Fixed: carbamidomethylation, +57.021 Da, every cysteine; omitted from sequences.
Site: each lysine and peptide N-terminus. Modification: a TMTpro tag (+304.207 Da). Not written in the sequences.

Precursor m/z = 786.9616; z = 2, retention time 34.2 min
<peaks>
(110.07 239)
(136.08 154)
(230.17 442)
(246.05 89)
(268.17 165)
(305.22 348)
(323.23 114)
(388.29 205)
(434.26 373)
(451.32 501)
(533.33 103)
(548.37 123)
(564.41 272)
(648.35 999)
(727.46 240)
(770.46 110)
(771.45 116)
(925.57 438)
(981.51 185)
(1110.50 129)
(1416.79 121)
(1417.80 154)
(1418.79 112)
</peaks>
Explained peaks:
451.32 → y1 +K
564.41 → y2 +I
925.57 → y5 +PTY
434.26 → b1 +E
533.33 → b2 +V
648.35 → b3 +D
136.08 → immonium Y
305.22 → tag ion
Peptide call: EVDPTYIK
Certainty: 99%
Modified residues: only the fixed ones | Elemental formula: C60[13C]14H119N11[15N]4O21 | Calculated mass: 1571.9056 Da | Mass error: +1.9 ppm | Matched intensity: 56% | Bond coverage: 5 of 7 | Precursor neutral mass: 1571.909 Da

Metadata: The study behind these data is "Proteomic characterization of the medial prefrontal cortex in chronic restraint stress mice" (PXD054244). Sample organism: Mus musculus. Experimental condition: material: medial prefrontal cortex. Protease used: trypsin. The instrument was Orbitrap Fusion Lumos.